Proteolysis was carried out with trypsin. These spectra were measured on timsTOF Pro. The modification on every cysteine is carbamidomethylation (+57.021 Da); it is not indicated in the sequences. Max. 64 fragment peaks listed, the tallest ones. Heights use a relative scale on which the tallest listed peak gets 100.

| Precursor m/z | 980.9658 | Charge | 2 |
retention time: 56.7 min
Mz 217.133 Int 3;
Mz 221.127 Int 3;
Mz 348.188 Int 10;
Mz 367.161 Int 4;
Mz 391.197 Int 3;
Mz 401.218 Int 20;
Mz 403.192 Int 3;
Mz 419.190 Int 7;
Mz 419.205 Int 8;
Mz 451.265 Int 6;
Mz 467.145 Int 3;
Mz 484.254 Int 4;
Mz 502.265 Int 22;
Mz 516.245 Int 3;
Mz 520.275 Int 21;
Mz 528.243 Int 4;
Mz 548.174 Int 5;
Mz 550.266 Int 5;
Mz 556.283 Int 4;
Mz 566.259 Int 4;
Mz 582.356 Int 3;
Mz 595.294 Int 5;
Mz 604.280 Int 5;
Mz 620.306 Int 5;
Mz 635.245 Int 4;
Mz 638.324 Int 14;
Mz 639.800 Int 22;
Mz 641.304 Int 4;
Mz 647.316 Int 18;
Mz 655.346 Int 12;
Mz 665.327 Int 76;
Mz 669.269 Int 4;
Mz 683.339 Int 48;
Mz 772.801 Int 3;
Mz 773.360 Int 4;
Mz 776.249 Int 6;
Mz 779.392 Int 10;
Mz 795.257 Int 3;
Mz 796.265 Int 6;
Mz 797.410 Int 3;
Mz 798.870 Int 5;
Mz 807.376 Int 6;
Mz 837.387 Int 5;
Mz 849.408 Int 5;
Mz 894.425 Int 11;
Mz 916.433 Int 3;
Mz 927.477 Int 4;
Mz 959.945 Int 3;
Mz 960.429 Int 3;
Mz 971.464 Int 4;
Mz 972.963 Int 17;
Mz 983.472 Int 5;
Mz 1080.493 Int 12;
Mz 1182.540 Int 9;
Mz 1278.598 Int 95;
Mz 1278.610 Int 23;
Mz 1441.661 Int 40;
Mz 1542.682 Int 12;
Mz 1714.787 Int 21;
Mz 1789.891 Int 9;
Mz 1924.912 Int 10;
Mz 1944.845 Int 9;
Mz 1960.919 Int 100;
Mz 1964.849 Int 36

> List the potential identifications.
FVTATYPTGEDQAEYIR [near certain, 99%]

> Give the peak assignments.
b3 at 348.188, b4-H2O at 401.218, internal YPTG at 419.190, y3 at 451.265, b5-H2O at 502.265, b5 at 520.275, y11^2 at 639.800, a6 at 655.346, b6-H2O at 665.327, b6 at 683.339, y6 at 779.392, y14-NH3^2 at 798.870, y14^2 at 807.376, y7 at 894.425, y9 at 1080.493, b11 at 1182.540, y11 at 1278.598, y12 at 1441.661, y13 at 1542.682, y15 at 1714.787, precursor at 1960.919

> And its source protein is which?
Programmed cell death 6-interacting protein (A0A8C7UDC8, Oncorhynchus mykiss), residues 24 to 40 (other genes whose proteins hold it: 6).

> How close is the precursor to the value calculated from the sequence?
The calculated m/z equals 980.9680; accordingly, the error equals -2.2 ppm.

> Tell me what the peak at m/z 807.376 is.
The peak at m/z 807.376 comes from y14^2, that is, the last 14 residues (ATYPTGEDQAEYIR), charge 2+.

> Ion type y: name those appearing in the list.
y3, y6, y7, y9, y11, y12, y13, y14 and y15.